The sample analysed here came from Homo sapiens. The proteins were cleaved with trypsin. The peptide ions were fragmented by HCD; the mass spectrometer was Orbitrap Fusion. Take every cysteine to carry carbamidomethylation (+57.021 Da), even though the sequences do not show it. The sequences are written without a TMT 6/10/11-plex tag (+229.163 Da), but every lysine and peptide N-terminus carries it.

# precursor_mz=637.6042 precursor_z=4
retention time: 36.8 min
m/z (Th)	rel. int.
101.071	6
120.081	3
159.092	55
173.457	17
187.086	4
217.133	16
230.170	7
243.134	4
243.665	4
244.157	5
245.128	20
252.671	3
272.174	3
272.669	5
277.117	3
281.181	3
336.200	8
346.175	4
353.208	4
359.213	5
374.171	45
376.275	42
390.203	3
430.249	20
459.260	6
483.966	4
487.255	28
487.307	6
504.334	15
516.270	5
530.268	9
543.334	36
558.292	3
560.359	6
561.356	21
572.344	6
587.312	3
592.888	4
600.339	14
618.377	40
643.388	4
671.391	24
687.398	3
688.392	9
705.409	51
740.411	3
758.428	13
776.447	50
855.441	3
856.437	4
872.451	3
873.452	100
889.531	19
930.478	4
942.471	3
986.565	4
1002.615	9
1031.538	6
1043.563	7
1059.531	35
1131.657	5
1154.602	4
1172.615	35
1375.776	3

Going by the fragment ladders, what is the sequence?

Converting the precursor at m/z 637.6042 (4+) to neutral mass gives 2546.388 Da.

y series, reading in from the C-terminus, initial value water plus a proton (19.018):
y1 376.275: +357.257 = K(+229.16)
y2 504.334: +128.059 = Q
y3 561.356: +57.022 = G
y4 618.377: +57.021 = G
y5 705.409: +87.032 = S
y6 776.447: +71.038 = A
y7 889.531: +113.084 = L/I
y8 1002.615: +113.084 = L/I
y9 1131.657: +129.042 = E
y11 1375.776: +244.119 = a gap (could be F + P, or L/I + M, in either order)
Beyond the last y ion, up to the whole peptide (MH+): 1171.62 = a gap, left open

The b series is read from the N-terminus and starts from a proton (1.007):
b1 359.213: +358.206 = E with the terminal +229.16
b2 430.249: +71.036 = A
b3 543.334: +113.085 = L/I
b4 671.391: +128.057 = Q
b5 758.428: +87.037 = S
b6 873.452: +115.024 = D
b7 1059.531: +186.079 = W
b8 1172.615: +113.084 = L/I

Putting the steps together: EALQSDWL[244.119]ELLASGGQK. This is not a full sequence. L is written for L/I.

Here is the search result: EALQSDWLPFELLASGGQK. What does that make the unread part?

Gap 244.119 -> PF (244.121)
Whole peptide: calculated 2546.379 Da, measured 2546.388.

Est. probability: 0.99
Fragment ions: 376.275 [y1]; 504.334 [y2]; 252.671 [y2 2+]; 561.356 [y3]; 281.181 [y3 2+]; 618.377 [y4]; 705.409 [y5]; 353.208 [y5 2+]; 776.447 [y6]; 889.531 [y7]; 1002.615 [y8]; 1131.657 [y9]; 1375.776 [y11]; 688.392 [y11 2+]; 359.213 [b1]; 430.249 [b2]; 543.334 [b3]; 671.391 [b4]; 758.428 [b5]; 873.452 [b6]; 1059.531 [b7]; 1172.615 [b8]; 487.307 [y2-NH3]; 244.157 [y2-NH3 2+]; 272.669 [y3-NH3 2+]; 687.398 [y5-H2O]; 740.411 [b5-H2O]; 855.441 [b6-H2O]; 1154.602 [b8-H2O]; 1031.538 [a7]; 217.133 [int. PF-CO]; 243.134 [int. EL]; 245.128 [int. PF]; 277.117 [int. FE]; 374.171 [int. PFE]; 390.203 [int. FEL]; 487.255 [int. LPFE]; 600.339 [int. PFELL]; 101.071 [imm(Q)]; 120.081 [imm(F)]; 159.092 [imm(W)]; 230.170 [cleaved tag]